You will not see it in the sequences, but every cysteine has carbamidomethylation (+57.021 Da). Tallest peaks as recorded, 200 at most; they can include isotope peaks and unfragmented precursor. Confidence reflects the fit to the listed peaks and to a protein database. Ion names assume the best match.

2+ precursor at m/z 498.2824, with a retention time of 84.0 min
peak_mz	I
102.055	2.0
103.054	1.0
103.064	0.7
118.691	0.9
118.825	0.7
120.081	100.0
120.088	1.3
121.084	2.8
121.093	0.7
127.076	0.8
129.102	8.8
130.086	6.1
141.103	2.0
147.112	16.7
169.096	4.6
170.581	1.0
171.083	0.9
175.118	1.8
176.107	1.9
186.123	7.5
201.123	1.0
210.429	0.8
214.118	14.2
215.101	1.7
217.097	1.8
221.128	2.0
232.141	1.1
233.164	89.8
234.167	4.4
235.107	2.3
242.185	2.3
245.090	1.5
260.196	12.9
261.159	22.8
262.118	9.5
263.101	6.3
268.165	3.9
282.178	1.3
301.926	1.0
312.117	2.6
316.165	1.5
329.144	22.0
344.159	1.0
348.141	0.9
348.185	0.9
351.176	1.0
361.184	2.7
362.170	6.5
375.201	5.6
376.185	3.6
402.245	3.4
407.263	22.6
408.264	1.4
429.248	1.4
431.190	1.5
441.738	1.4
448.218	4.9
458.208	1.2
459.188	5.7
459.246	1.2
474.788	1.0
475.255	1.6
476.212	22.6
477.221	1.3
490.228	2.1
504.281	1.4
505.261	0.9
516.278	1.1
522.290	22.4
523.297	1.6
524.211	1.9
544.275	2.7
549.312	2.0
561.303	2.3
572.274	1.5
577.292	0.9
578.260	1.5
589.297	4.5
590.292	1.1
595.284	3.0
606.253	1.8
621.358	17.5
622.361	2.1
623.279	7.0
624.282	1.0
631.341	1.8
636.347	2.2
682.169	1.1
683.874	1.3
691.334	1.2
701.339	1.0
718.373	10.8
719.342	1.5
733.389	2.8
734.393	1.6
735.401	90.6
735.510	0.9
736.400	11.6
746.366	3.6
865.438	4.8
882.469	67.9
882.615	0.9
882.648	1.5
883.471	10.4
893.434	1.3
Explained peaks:
- 120.08: imm. F
- 121.08: imm. F iso1
- 129.10: y1-H2O
- 130.09: y1-NH3
- 147.11: y1
- 186.12: int(NV-CO)
- 214.12: int(NV)
- 215.10: int(VD)
- 233.16: a2
- 234.17: a2 iso1
- 235.11: int(DF-CO)
- 242.19: y2-H2O
- 260.20: y2
- 261.16: b2
- 262.12: int(FN)
- 263.10: int(DF)
- 329.14: int(NVD)
- 361.18: int(FNV)
- 362.17: int(VDF)
- 375.20: b3
- 376.19: int(DFL)
- 407.26: y3
- 408.26: y3 iso1
- 441.74: y7 2+
- 475.26: int(VDFL)
- 476.21: int(FNVD)
- 504.28: y4-H2O
- 505.26: y4-NH3
- 522.29: y4
- 523.30: y4 iso1
- 561.30: a5
- 572.27: b5-NH3
- 589.30: b5
- 621.36: y5
- 622.36: y5 iso1
- 718.37: y6-NH3
- 719.34: b6-NH3
- 735.40: y6
- 736.40: y6 iso1
- 865.44: y7-NH3
- 882.47: y7
- 883.47: y7 iso1
Leading candidate: IFNVDFLK 99%
PTMs: none
Intensity explained: 85%
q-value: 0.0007
Neutral mass: 994.550 Da
Order not fixed by the main ion series: none

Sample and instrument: Species: Marchantia polymorpha. Sample conditions: run type: fraction series; material: thallus with rhizoids; pooled conditions: Tak-1, Tak-2, Mpfer-1, Mpmri-1; extract: strong cation exchange fractionation; fraction: SCX fraction 7. The protease here was trypsin. Mass spectrometer Q Exactive Plus, fragmentation HCD.